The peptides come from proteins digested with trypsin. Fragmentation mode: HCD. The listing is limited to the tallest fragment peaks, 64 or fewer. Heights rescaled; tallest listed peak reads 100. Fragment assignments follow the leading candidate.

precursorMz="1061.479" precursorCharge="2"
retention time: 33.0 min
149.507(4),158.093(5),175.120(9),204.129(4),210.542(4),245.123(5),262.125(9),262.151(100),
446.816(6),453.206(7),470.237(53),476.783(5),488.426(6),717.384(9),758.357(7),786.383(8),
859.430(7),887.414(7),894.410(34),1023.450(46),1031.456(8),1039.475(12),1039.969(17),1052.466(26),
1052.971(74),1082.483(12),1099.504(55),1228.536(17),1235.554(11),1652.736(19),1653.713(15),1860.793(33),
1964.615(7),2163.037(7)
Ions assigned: 158.093: y1-NH3 | 175.120: y1 | 245.123: y2-NH3 | 262.151: y2 | 453.206: b4-NH3 | 470.237: b4 | 786.383: b8 | 859.430: a9 | 887.414: b9 | 894.410: y7 | 1023.450: y8 | 1052.466: precursor-H2O++ | 1052.971: precursor-NH3++ | 1082.483: b11-NH3 | 1099.504: b11 | 1228.536: b12 | 1235.554: y10 | 1652.736: y15 | 1860.793: b17
Rank 1: RPTDSASATPDEPYAWDSR [0.90]
Chemical formula: C90H132N26O34
Cleavages seen: 7 of 18
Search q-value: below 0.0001
Neutral mass: 2120.943 Da